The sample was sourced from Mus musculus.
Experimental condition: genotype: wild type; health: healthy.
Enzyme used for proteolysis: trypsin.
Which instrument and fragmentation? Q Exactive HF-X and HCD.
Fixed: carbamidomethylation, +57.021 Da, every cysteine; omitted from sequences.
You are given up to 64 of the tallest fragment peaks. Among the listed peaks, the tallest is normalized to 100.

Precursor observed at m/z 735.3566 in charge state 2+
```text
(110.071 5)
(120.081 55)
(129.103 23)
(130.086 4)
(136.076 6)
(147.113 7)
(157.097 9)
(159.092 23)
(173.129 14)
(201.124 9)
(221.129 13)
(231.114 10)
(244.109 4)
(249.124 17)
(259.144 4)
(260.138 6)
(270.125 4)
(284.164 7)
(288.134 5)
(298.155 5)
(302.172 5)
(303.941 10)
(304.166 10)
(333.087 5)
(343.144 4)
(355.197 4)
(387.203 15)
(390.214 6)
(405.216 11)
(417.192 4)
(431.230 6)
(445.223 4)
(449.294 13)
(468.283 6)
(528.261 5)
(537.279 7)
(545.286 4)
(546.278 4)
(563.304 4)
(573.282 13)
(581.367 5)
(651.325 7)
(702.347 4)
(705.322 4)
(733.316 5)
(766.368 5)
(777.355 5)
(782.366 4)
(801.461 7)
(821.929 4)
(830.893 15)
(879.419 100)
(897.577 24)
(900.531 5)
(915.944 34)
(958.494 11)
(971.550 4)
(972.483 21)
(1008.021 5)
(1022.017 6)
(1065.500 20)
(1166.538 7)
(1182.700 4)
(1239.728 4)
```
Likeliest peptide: GVFTWPMNFGWK (0.99)
Calculated monoisotopic mass: 1468.6962 Da | Protein match: Polypeptide N-acetylgalactosaminyltransferase 5 (Galnt5, Q8C102) | Species: Mus musculus
Peak identities: 120.081 is imm F, 129.103 is a2, 130.086 is y1-17, 147.113 is y1, 157.097 is b2, 159.092 is imm W, 221.129 is FT-28 internal, 231.114 is FT-18 internal, 244.109 is GW internal, 249.124 is FT internal, 260.138 is TW-28 internal, 270.125 is TW-18 internal, 288.134 is TW internal, 304.166 is b3, 343.144 is PMN internal, 387.203 is b4-18, 390.214 is y3, 405.216 is b4, 537.279 is y4, 573.282 is b5-18, 651.325 is y5, 733.316 is PMNFGW internal, 782.366 is y6, 879.419 is y7, 1065.500 is y8, 1166.538 is y9